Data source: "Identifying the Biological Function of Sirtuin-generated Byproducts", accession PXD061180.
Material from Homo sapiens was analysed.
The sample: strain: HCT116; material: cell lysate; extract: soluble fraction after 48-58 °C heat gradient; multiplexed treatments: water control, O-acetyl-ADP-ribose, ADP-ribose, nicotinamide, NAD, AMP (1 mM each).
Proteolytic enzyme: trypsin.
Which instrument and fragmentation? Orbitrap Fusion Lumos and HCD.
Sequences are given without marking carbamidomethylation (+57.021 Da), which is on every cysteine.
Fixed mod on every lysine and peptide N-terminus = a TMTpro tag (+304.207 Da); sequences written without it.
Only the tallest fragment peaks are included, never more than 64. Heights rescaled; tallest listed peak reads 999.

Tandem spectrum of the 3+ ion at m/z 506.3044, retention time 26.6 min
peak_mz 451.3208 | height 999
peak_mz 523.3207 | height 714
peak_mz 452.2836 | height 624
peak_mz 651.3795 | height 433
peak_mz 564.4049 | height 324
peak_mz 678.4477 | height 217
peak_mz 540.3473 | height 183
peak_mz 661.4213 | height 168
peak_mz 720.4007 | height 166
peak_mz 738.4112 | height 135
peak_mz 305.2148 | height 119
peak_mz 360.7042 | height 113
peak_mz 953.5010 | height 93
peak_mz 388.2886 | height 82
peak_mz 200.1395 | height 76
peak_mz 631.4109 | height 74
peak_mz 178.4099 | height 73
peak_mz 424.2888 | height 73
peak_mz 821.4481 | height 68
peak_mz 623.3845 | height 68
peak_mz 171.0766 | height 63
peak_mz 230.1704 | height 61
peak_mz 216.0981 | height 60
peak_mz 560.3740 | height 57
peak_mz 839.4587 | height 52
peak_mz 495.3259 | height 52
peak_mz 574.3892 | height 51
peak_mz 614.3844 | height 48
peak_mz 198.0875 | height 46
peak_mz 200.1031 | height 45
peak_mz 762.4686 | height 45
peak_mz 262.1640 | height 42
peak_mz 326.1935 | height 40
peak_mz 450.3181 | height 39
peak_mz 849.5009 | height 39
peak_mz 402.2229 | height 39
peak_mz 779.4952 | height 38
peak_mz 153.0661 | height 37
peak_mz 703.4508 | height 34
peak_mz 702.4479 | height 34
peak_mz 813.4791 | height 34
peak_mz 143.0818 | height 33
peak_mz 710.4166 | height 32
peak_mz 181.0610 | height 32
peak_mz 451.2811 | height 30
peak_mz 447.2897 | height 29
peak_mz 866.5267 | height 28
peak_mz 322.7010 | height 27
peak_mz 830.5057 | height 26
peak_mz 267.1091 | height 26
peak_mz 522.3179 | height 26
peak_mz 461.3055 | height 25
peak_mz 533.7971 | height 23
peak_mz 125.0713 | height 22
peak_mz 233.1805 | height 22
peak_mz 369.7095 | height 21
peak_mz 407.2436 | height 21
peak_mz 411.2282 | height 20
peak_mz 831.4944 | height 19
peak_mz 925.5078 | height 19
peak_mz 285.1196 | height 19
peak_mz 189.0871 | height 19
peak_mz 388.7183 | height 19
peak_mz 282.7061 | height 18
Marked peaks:
- 451.3208: y1
- 564.4049: y2
- 282.7061: y2++
- 678.4477: y3
- 779.4952: y4
- 866.5267: y5
- 452.2836: b1
- 523.3207: b2
- 651.3795: b3
- 738.4112: b4
- 839.4587: b5
- 953.5010: b6
- 661.4213: y3-NH3
- 762.4686: y4-NH3
- 849.5009: y5-NH3
- 720.4007: b4-H2O
- 821.4481: b5-H2O
- 424.2888: a1
- 495.3259: a2
- 623.3845: a3
- 710.4166: a4
- 925.5078: a6
- 171.0766: internal ST-H2O
- 189.0871: internal ST
- 198.0875: internal QS-H2O
- 200.1031: internal AQ
- 216.0981: internal QS
- 305.2148: tag ion
Possible identities:
- FAQSTNLK: 99%
Modified residues: only the fixed ones
Chemical formula: C56[13C]14H115N13[15N]4O19
Share of listed intensity explained: 75%
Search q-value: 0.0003
Measured neutral mass: 1515.891 Da
Residues the ladder does not order: none